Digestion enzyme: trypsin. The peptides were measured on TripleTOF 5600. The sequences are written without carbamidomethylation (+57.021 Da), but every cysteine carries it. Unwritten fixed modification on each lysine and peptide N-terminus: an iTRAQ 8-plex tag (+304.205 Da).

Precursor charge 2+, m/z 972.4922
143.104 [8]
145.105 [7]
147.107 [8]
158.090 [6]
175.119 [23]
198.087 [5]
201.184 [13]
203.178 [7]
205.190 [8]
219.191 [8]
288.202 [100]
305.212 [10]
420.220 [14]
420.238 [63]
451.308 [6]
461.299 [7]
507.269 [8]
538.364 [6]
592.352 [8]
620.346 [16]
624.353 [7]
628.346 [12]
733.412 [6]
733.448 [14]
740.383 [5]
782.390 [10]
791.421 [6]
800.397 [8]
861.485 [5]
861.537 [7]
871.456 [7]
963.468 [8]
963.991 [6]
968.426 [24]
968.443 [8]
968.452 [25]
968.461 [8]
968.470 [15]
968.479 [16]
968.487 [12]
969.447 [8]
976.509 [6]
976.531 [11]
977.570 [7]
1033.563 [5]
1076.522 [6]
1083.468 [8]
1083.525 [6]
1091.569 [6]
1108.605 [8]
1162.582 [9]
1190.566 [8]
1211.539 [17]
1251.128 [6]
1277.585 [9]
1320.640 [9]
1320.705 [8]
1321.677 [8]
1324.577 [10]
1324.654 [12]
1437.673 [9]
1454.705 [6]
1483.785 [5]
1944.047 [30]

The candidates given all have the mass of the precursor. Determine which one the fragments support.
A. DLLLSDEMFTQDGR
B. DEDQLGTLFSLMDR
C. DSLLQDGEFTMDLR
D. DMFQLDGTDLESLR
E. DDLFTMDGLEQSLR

Chosen: C (DSLLQDGEFTMDLR). Matching the b and y ions to the spectrum gives 2 for A, 2 for B, 14 for C, 3 for D and 3 for E.

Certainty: 0.99
Ion assignments: 175.119 [y1+] | 288.202 [y2+] | 782.390 [y6+] | 968.452 [y8+] | 1083.468 [y9+] | 1211.539 [y10+] | 420.238 [b1+] | 507.269 [b2+] | 620.346 [b3+] | 733.448 [b4+] | 861.485 [b5+] | 976.531 [b6+] | 1033.563 [b7+] | 1162.582 [b8+] | 158.090 [y1-NH3+] | 592.352 [a3+] | 963.468 [precursor-H2O++] | 963.991 [precursor-NH3++] | 305.212 [whole tag]